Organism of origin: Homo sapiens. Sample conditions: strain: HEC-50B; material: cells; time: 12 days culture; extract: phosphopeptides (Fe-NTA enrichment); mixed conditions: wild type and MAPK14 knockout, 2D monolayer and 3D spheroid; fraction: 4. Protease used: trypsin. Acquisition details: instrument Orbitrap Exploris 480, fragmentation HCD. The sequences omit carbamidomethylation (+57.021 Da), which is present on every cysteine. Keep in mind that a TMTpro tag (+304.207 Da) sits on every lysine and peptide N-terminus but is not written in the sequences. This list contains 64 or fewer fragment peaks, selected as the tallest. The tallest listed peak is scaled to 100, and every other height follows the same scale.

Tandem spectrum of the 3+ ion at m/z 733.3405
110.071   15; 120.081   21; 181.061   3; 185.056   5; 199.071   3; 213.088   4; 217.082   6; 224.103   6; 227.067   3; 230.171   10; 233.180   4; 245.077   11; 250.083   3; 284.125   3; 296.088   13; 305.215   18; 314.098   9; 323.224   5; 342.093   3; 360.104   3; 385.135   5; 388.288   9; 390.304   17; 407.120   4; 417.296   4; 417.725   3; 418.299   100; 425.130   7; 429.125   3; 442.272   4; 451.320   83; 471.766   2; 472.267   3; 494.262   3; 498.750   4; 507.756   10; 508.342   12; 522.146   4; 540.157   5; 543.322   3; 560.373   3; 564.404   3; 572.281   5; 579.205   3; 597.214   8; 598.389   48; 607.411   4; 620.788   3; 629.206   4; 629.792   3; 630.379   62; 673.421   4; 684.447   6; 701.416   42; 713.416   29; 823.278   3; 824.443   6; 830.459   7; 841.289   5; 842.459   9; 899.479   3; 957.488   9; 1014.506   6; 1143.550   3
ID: LPDAES(ph)DEDEDFK, high
PTMs: phosphorylation on S6
Theoretical neutral mass: 2196.9961 Da
Matched intensity: 70%
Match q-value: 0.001
Taxon: Homo sapiens
Observed mass: 2197.000 Da
Ion assignments: Imm-F (120.081); internal PD (213.088); internal DE-CO (217.082); internal DE-H2O (227.067); internal DE (245.077); internal PDA (284.125); tag ion (305.215); internal DED-H2O (342.093); internal DED (360.104); a(1)+ (390.304); b(1)+ (418.299); y(1)+ (451.320); y(2)+ (598.389); b(3)+ (630.379); a(4)+ (673.421); b(4)+ (701.416); y(3)+ (713.416); y(4)-H2O+ (824.443); b(5)+ (830.459); y(4)+ (842.459); b(6)-H3PO4+ (899.479); y(5)+ (957.488); b(7)-H3PO4+ (1014.506); b(8)-H3PO4+ (1143.550)